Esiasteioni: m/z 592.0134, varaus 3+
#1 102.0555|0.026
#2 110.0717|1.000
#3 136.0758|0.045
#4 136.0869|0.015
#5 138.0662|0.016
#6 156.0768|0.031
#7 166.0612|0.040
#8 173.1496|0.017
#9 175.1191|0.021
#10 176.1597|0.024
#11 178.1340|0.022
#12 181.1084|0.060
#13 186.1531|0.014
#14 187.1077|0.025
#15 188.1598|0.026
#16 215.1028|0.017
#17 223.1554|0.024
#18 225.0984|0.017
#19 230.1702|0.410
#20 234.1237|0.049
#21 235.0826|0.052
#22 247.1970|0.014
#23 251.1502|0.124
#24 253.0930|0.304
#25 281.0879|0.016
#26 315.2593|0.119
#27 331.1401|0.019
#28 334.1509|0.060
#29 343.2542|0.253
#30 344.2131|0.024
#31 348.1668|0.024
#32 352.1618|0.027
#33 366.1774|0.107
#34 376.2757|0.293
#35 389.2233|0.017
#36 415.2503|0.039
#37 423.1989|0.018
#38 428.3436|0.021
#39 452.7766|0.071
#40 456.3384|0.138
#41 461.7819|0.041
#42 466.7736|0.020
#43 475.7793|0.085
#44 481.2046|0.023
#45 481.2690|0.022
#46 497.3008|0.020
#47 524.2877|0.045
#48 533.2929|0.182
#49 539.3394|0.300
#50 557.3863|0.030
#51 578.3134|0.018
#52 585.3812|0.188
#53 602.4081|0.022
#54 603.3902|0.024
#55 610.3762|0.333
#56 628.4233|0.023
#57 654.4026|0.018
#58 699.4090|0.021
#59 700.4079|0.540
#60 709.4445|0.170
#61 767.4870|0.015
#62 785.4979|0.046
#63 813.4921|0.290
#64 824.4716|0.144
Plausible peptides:
1. (+229.16)-IIEN(+0.98)LHDVAYK(+229.16) [confident]
Modifications: a TMT 6/10/11-plex tag on the N-terminus, deamidation on N4 and a TMT 6/10/11-plex tag on K11 | Chemical formula: C76[13C]8H134N16[15N]2O23 | Theoretical neutral mass: 1773.0078 Da | Cleavages seen: 10 of 10 | Organism: Mus musculus | Order not fixed by the main ion series: none
Labelled peaks:
102.0555: imm E
110.0717: imm H
136.0758: imm Y
187.1077: internal-DV-CO
215.1028: internal-DV
223.1554: internal-LH-CO
225.0984: internal-HD-CO
230.1702: intact tag
251.1502: internal-LH
253.0930: internal-HD
315.2593: a1
343.2542: b1
352.1618: internal-HDV
366.1774: internal-N(+0.98)LH
376.2757: y1
423.1989: internal-HDVA
428.3436: a2
456.3384: b2
466.7736: b6-H2O^2
475.7793: b6^2
481.2046: internal-N(+0.98)LHD
481.2690: y6^2
524.2877: b7-H2O^2
533.2929: b7^2
539.3394: y2
557.3863: a3
585.3812: b3
610.3762: y3
700.4079: b4
709.4445: y4
785.4979: a5
813.4921: b5
824.4716: y5

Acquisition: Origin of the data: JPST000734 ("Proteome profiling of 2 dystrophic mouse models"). Sample organism: Mus musculus. Sample details: strain: C57BL/6 background; material: tibialis anterior muscle; health: mixed: healthy and Duchenne muscular dystrophy models; time: 16 weeks of age; multiplexed genotypes: wild type, mdx, mdx52 (3 mice each); fraction: IEF fraction 46. Protease for the digest: trypsin. The instrument was Q Exactive, and the fragmentation method was HCD.